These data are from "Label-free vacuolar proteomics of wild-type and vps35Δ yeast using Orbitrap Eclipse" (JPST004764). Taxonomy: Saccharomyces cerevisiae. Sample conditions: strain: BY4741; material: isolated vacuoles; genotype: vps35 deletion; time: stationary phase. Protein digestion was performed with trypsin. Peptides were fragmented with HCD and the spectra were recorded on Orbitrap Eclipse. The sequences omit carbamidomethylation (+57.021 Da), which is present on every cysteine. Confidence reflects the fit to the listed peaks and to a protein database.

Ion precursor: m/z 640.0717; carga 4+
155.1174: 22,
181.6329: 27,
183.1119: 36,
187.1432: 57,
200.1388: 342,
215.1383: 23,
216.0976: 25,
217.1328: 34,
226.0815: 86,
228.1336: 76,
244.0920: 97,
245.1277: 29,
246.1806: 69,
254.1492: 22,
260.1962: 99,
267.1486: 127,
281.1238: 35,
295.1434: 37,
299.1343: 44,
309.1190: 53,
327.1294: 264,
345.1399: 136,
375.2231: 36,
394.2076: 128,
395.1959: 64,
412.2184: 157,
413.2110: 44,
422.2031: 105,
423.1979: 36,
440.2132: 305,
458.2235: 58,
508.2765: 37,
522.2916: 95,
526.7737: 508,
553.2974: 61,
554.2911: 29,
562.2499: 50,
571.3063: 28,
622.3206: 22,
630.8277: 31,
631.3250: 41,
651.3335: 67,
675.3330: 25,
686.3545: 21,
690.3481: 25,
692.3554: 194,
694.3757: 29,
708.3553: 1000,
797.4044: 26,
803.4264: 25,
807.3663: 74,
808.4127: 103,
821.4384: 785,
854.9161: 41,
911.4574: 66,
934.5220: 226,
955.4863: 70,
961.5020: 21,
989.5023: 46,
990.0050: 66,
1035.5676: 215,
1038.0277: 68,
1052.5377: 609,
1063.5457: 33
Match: FFSTPGVIDSLHLDSDKIDHWK
Certainty: 90%
Modified residues: none | Error: -2.8 ppm | Cleavages seen: 7 of 21 | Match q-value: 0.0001 | Stretches of unproven order: S3-T4, G6-V7, S10-H12, L13-K22
Peaks accounted for:
797.40: y13^2
854.92: y14^2
911.46: y15^2
989.50: y17^2
1038.03: y18^2
692.36: y18^3
295.14: b2
651.33: b12^2
267.15: a2
990.01: y17^2 M+1